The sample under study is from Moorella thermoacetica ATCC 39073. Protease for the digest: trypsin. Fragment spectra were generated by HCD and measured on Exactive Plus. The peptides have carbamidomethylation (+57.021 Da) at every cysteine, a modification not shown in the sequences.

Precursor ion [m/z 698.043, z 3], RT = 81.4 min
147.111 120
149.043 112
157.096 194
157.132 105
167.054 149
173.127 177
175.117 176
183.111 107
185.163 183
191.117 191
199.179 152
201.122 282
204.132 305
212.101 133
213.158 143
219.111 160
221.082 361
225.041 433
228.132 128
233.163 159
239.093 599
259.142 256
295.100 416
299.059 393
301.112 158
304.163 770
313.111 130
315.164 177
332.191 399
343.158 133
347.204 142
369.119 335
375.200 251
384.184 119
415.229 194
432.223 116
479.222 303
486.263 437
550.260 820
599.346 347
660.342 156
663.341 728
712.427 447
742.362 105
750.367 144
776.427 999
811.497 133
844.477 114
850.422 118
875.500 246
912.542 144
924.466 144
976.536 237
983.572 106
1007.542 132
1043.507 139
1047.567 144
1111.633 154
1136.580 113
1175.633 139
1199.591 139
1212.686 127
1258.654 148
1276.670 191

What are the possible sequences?
GVFAGGDIVTGAATVILAM[Oxidation]GAGK
Estimated probability: 99%

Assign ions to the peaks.
147.111 (y1); 204.132 (y2); 332.191 (y4); 479.222 (y5); 550.260 (y6); 663.341 (y7); 776.427 (y8); 875.500 (y9); 976.536 (y10); 1047.567 (y11); 1175.633 (y13); 1276.670 (y14); 157.096 (b2); 304.163 (b3); 375.200 (b4); 432.223 (b5); 315.164 (y4-NH3); 415.229 (y5-CH4SO); 486.263 (y6-CH4SO); 599.346 (y7-CH4SO); 712.427 (y8-CH4SO); 811.497 (y9-CH4SO); 912.542 (y10-CH4SO); 983.572 (y11-CH4SO); 1111.633 (y13-CH4SO); 1212.686 (y14-CH4SO); 1258.654 (y14-H2O); 1199.591 (b14-H2O); 347.204 (a4); 173.127 (internal-VT-CO); 183.111 (internal-VT-H2O); 185.163 (internal-IV-CO); 191.117 (internal-FA-CO); 201.122 (internal-VT); 213.158 (internal-IV); 219.111 (internal-FA); 301.112 (internal-AGGD); 343.158 (internal-GGDI)